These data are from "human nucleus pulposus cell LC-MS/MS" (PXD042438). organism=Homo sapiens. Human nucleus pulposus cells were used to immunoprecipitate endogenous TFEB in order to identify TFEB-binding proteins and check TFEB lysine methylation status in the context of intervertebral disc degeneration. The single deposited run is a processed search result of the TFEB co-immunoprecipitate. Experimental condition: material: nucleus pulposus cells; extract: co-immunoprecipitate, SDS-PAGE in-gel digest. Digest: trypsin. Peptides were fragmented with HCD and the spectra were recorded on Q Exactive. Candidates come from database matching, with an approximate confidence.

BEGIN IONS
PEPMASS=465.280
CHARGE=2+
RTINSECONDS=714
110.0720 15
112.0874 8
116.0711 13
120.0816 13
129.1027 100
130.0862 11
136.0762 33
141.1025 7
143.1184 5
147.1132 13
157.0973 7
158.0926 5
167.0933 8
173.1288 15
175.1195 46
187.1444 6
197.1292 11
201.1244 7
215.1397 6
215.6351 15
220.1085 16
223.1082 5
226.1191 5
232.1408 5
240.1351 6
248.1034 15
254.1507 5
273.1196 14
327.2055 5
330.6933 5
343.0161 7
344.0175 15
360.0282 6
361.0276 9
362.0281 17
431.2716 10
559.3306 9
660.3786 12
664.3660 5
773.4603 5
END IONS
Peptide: GVITQGAKR [almost certain]
Modifications: none; Intensity explained: 40%; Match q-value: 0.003; Measured neutral mass: 928.545 Da
Fragment matches:
112.0874 → Imm-R-NH3
129.1027 → a2
157.0973 → b2
158.0926 → y1-NH3
175.1195 → y1
330.6933 → y6 2+
431.2716 → y4
559.3306 → y5
660.3786 → y6
773.4603 → y7